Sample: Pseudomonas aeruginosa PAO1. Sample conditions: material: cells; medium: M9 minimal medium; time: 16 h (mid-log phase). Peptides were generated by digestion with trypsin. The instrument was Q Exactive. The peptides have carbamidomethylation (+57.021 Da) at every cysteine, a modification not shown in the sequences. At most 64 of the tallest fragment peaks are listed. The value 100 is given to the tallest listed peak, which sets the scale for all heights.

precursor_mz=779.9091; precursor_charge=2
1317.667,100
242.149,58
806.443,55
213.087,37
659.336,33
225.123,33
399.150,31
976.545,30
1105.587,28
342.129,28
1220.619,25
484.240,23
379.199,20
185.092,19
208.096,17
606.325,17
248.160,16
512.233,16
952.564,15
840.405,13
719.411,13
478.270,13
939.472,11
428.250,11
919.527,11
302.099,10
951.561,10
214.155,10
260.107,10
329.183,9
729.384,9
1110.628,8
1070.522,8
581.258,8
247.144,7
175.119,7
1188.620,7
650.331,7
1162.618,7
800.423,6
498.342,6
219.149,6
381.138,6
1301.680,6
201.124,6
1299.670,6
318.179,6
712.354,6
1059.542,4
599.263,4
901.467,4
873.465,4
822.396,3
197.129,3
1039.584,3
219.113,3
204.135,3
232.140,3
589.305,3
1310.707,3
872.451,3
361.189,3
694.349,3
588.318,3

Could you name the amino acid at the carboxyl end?
Lysine, written K.

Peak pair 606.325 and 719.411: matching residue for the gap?
Observed difference: 113.086. Matching residue: leucine or isoleucine (L/I). Residue mass: 113.084.

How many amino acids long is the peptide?
The peptide is 14 residues long.

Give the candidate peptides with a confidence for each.
  LQPDEGISLQVMTK: 0.99

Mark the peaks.
1317.67 y(12), 242.15 b(2), 806.44 y(7), 213.09 internal PD, 659.34 y(12)^2+, 225.12 b(2)-17, 399.15 internal PDEG, 976.55 y(9), 1105.59 y(10), 342.13 internal PDE, 1220.62 y(11), 379.20 y(3), 185.09 internal PD-28, 606.33 y(5), 248.16 y(2), 512.23 internal PDEGI, 840.41 b(8), 719.41 y(6), 478.27 y(4), 428.25 internal SLQV, 919.53 y(8), 302.10 internal DEG, 214.16 a(2), 329.18 internal SLQ, 650.33 y(12)-18^2+, 1162.62 b(11)-18, 201.12 internal IS, 1299.67 y(12)-18, 599.26 internal PDEGIS, 822.40 b(8)-18, 589.31 y(5)-17, 361.19 y(3)-18, 588.32 y(5)-18
Apparently also in the isolation window: MQLSSLTAVSPVDGR (2+, m/z 780.90): 175.12 y(1), 232.14 y(2), 260.11 b(2), 729.38 y(7), 800.42 y(8), 901.47 y(9), 1188.62 y(12)